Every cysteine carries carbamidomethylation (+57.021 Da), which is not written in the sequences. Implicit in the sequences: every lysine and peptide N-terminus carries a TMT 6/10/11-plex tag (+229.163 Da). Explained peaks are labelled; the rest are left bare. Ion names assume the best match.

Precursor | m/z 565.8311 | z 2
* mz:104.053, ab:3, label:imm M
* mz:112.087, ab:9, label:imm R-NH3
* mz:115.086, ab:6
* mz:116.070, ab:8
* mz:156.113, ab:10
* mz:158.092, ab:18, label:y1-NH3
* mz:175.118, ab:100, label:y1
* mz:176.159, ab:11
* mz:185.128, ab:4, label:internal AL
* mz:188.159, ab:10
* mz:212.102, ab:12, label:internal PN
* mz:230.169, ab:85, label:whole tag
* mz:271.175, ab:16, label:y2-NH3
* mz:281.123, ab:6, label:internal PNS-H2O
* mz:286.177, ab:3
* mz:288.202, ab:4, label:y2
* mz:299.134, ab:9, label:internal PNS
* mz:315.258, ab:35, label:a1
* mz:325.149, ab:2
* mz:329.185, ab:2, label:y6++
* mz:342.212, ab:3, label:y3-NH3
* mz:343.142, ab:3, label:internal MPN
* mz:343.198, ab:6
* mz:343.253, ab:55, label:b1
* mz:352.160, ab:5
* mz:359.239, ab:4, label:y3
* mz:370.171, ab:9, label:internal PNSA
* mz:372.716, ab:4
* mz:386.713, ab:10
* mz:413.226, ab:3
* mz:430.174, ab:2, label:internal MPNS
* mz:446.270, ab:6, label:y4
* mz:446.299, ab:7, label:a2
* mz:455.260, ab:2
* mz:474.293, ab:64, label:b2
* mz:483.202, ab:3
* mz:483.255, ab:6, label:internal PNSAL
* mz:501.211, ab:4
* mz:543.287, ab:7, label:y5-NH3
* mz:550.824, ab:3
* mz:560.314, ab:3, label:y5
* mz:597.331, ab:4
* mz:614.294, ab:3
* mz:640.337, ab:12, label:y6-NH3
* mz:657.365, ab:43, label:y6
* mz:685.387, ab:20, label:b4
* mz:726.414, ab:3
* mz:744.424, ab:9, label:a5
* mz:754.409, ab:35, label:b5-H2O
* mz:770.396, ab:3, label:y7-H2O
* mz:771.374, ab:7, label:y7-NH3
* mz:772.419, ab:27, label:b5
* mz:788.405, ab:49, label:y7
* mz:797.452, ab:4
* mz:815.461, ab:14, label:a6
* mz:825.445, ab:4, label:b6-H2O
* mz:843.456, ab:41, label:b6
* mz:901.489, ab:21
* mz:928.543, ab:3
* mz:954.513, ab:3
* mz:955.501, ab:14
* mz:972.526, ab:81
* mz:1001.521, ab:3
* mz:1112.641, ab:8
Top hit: IMPNSALR
Confidence: 99%
Elemental formula: C46[13C]4H88N13[15N]O13S | Precursor mass error: -0.4 ppm | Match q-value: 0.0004 | Organism: Nematostella vectensis | Precursor neutral mass: 1129.648 Da | Residues whose order the peaks leave open: none

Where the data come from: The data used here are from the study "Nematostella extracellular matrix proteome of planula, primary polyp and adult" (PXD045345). The sample under study is from Nematostella vectensis. Conditions of this sample: material: decellularized mesoglea (extracellular matrix). enzyme=trypsin. Spectra from Q Exactive.